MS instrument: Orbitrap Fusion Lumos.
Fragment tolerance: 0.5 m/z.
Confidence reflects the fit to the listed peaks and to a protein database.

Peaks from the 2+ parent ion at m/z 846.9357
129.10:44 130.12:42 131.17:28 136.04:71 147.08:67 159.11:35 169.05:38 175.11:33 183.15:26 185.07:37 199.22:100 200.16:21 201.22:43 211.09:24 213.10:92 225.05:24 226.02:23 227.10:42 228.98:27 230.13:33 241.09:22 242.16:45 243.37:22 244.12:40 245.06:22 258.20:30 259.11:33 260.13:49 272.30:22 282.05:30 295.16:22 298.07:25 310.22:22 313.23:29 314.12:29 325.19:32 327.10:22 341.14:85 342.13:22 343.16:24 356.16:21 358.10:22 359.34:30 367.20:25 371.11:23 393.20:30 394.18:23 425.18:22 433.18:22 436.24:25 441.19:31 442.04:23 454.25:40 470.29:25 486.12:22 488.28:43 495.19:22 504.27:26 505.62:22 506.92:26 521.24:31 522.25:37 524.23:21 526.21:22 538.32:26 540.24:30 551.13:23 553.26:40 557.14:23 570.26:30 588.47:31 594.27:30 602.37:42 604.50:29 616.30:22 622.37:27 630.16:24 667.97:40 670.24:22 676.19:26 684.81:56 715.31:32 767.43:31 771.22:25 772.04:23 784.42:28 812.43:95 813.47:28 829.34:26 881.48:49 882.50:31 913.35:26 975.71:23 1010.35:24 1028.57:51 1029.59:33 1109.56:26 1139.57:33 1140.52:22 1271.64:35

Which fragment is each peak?
147.08  y1 +K
260.13  y2 +L
359.34  y3 +V
488.28  y4 +E
602.37  y5 +N
715.31  y6 +L
812.43  y7 +P
227.10  b2 +IL
129.10  y1-H2O
242.16  y2-H2O
341.14  y3-H2O
470.29  y4-H2O
881.48  y8-H3PO4
1028.57  y9-H3PO4
1271.64  y11-H3PO4
199.22  a2
813.47  y7 13C
882.50  y8-H3PO4 13C
1029.59  y9-H3PO4 13C

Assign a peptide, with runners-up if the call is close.
ILPDQFS(ph)PLNEVLK
Confidence in the match: secure, 99%

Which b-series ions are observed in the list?
b2.

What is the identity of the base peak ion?
m/z 199.22 is assigned as a2, that is, the first 2 residues (IL), charge 1+, minus CO.